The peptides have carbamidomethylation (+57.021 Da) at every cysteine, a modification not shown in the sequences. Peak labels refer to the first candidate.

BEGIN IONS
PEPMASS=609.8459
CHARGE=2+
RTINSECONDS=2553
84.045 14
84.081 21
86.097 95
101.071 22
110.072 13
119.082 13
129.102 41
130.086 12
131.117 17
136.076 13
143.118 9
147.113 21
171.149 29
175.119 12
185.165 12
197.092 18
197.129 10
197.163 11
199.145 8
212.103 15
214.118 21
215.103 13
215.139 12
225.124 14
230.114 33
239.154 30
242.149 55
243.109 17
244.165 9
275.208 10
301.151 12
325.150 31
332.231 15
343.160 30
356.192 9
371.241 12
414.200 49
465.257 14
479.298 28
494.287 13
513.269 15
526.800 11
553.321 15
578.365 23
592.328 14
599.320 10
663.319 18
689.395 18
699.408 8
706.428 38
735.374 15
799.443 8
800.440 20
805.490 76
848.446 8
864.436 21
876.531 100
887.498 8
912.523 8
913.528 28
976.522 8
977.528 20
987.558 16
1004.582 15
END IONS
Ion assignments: 147.11 y1, 275.21 y2, 332.23 y3, 479.30 y4, 578.37 y5, 706.43 y6, 805.49 y7, 876.53 y8, 1004.58 y9, 553.32 y10 2+, 215.10 b2, 343.16 b3, 414.20 b4, 513.27 b5, 129.10 y1-H2O, 130.09 y1-NH3, 689.40 y6-NH3, 987.56 y9-NH3, 494.29 y9-NH3 2+, 197.09 b2-H2O, 325.15 b3-H2O, 212.10 internal TQ-H2O, 230.11 internal TQ, 301.15 internal TQA, 84.05 immonium Q-NH3, 84.08 immonium K-NH3, 101.07 immonium Q
Best hit: [Acetyl]-ATQAVQVFGKK [99%]
Cleavages seen: 10 of 10 | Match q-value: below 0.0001 | Protein: 40S ribosomal protein S16 (SMACR_04917, A0A8S8ZN42) | Residues: 2-12 | Precursor neutral mass: 1217.677 Da

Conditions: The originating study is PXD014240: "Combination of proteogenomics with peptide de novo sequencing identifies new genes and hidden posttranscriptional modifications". The sample was obtained from Sordaria macrospora. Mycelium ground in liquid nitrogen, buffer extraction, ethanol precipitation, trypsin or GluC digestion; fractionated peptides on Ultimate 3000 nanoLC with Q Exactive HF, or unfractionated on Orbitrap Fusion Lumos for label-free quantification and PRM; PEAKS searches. Recorded for this sample: strain: R19027 (wild type); genotype: wild type; genome: PRJNA391581; material: mycelium; time: 7 days; medium: BMM liquid medium; method: trypsin digestion, pH 8. For digestion, trypsin was used.